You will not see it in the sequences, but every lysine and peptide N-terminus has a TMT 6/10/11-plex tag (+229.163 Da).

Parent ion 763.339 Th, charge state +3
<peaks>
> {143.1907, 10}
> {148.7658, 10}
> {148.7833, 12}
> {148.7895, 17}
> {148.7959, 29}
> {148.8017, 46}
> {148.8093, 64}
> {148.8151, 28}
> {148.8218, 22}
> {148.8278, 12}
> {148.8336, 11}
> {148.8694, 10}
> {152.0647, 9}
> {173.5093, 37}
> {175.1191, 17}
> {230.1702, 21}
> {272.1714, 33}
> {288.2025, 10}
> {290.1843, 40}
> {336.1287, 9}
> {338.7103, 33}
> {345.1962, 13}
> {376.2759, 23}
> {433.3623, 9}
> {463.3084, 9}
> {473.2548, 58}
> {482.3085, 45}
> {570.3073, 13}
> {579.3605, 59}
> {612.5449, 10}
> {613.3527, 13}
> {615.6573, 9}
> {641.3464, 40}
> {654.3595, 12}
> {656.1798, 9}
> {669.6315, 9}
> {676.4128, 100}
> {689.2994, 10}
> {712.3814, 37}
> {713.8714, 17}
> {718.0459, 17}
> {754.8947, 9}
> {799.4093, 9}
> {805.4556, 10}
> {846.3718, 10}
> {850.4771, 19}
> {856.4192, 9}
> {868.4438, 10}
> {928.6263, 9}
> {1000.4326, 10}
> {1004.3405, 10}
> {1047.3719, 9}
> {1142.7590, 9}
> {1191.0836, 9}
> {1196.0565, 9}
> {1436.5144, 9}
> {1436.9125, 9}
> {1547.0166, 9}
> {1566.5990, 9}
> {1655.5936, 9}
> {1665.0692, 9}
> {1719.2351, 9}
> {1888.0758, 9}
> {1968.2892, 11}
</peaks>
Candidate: DQPAASGDS[Phospho]DDDEPPPLPR
P(correct): 80%
Lower-ranked matches: DQPAAS[Phospho]GDSDDDEPPPLPR - 10%
Protein: Membrane-associated progesterone receptor component 1 (PGRMC1, O00264)
Protein positions: 49-67
Organism: Homo sapiens
Neutral mass: 2286.995 Da
Identified fragments (best match): 676.4128 [y6+], 579.3605 [y5+], 473.2548 [b2+], 482.3085 [y4+], 641.3464 [b4+], 290.1843 [y5++], 712.3814 [b5+], 272.1714 [y2+], 338.7103 [y6++], 230.1702 [tag ion], 175.1191 [y1+], 570.3073 [b3+], 613.3527 [a4+], 345.1962 [b1+], 805.4556 [y7+], 799.4093 [b6+]

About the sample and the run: Sample source (organism): Homo sapiens. Protease for the digest: trypsin. Instrument and fragmentation method: LTQ Orbitrap, HCD.